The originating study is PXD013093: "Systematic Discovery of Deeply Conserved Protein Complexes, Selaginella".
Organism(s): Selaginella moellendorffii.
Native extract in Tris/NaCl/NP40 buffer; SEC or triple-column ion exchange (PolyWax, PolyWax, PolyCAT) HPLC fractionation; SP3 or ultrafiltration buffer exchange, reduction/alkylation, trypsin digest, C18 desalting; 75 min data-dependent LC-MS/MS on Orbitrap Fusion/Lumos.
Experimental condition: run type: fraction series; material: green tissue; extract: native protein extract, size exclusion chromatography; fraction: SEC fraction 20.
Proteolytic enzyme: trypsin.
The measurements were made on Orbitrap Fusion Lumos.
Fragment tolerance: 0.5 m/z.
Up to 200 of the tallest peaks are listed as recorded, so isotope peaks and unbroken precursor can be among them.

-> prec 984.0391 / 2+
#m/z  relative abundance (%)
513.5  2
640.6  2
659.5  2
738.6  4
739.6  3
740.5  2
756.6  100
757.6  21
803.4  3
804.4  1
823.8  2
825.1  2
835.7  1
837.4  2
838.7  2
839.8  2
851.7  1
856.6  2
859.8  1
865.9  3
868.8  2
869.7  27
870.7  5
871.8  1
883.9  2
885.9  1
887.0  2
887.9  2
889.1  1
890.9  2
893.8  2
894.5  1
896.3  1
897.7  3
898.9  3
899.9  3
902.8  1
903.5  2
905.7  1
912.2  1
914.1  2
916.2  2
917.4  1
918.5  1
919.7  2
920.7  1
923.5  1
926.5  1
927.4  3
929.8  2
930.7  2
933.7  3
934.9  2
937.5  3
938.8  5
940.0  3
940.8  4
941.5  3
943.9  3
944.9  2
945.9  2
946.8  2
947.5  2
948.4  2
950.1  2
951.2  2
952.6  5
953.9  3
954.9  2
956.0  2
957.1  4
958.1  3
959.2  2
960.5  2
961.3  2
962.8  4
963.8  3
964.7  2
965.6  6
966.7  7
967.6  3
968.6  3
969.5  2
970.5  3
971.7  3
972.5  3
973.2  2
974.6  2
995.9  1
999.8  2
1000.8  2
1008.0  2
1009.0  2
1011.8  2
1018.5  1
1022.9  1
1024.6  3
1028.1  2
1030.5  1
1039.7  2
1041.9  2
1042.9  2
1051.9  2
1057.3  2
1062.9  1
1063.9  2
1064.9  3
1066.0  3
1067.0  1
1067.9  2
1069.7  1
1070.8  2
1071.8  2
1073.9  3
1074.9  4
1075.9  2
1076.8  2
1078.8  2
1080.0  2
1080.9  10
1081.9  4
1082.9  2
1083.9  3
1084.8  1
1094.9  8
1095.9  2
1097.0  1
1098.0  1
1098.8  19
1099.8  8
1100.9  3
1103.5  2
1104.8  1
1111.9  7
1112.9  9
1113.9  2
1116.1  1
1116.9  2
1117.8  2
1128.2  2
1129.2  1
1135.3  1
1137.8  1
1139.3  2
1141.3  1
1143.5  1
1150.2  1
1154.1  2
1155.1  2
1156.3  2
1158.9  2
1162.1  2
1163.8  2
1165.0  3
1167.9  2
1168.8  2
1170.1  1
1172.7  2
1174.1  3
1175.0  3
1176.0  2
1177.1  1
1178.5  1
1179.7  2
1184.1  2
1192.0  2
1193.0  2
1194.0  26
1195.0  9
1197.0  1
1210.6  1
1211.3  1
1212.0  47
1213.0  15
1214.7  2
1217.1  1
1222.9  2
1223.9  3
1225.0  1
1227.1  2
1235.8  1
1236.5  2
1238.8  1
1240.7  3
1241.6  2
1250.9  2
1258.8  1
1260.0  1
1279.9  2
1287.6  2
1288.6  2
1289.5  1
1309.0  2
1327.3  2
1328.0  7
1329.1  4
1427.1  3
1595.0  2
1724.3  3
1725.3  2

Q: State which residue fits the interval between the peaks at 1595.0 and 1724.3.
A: It works out to 129.3, which fits glutamate (E) (residue mass 129.0).

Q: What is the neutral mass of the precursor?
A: Applying (m/z − 1.00728) × 2 yields 1966.064 Da.

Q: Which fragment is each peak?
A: 738.6: y7-H2O | 756.6: y7 | 757.6: y7 13C | 839.8: b8-NH3 | 856.6: b8 | 869.7: y8 | 870.7: y8 13C | 1080.9: b10-H2O | 1098.8: b10 | 1099.8: b10 13C | 1111.9: y10 | 1194.0: b11-H2O | 1195.0: b11-H2O 13C | 1212.0: b11 | 1213.0: b11 13C | 1309.0: b12 | 1595.0: b15 | 1724.3: b16 | 1725.3: b16 13C

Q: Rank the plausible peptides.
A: VTVQLVSEELLPGTQEPK
Confidence in the match: 99%
Competing matches: none close

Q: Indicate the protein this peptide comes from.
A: Lipoxygenase (SELMODRAFT_441081, D8RHQ8), residues 107 to 124.

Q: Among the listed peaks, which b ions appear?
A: b8, b10, b11, b12, b15 and b16.

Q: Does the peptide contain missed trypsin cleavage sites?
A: Zero.